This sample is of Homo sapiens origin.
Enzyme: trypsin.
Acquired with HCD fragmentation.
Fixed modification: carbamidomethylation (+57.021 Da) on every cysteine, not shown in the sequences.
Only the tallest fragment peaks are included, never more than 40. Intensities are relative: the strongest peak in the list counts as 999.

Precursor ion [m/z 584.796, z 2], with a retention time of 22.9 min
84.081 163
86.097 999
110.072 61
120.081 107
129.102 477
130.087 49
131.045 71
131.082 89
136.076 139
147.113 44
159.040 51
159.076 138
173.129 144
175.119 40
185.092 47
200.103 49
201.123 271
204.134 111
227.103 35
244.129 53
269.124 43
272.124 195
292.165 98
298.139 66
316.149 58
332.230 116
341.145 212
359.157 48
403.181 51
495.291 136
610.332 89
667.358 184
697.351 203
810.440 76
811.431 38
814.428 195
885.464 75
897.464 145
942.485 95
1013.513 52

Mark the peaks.
K-NH3 immonium = 84.081, L/I immonium = 86.097, y(1)-H2O = 129.102, y(1)-NH3 = 130.087, a(1) = 131.045, Y immonium = 136.076, y(1) = 147.113, b(1) = 159.040, int(IS-CO) = 173.129, int(IS) = 201.123, y(2) = 204.134, a(2) = 244.129, b(2) = 272.124, int(YK) = 292.165, int(LSD-H2O) = 298.139, int(LSD) = 316.149, y(3) = 332.230, b(3)-H2O = 341.145, b(3) = 359.157, int(SLSD) = 403.181, y(4) = 495.291, y(6) = 697.351, y(7) = 810.440, y(8) = 897.464

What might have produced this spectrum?
- (carb)-DISLSDYKGK (99%)

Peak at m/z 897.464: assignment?
The m/z 897.464 peak is y(8), meaning the last 8 residues (SLSDYKGK), charge 1+.

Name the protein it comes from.
Peroxiredoxin-1 (PRDX1, Q06830), residues 28 to 37.

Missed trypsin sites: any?
Missed cleavages: 1; C-terminal to K8.